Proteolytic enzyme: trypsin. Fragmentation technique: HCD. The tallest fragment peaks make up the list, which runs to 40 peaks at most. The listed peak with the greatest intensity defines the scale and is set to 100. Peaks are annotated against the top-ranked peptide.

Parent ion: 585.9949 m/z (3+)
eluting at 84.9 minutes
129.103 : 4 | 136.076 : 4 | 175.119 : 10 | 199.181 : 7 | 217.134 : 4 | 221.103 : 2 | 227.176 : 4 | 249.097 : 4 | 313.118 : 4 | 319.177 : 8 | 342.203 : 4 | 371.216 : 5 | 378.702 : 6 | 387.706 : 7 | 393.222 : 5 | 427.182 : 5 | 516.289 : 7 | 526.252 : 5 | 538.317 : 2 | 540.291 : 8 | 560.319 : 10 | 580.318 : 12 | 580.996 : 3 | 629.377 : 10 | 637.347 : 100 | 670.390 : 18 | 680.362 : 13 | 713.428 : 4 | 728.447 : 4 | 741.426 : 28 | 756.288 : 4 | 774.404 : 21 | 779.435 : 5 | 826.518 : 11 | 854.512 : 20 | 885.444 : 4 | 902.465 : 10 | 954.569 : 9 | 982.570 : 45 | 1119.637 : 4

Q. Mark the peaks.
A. 637.347 y5 | 982.570 b9 | 741.426 b7 | 774.404 y6 | 854.512 b8 | 670.390 b6 | 580.318 p-NH3(3+) | 826.518 a8 | 175.119 y1 | 902.465 y7 | 560.319 b10(2+) | 954.569 a9 | 540.291 y4 | 319.177 y5(2+) | 387.706 y6(2+) | 393.222 y3 | 371.216 b7(2+) | 1119.637 b10 | 713.428 a7 | 885.444 y7-NH3

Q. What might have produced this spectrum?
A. RLTLGEALQHPFFAR (confidence 0.99)

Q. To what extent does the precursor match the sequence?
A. Compared with the calculated m/z (585.9933), the error amounts to +2.8 ppm.

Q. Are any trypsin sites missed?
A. Uncut after R1; total 1.

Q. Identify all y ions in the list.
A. y1, y3, y4, y5, y6 and y7.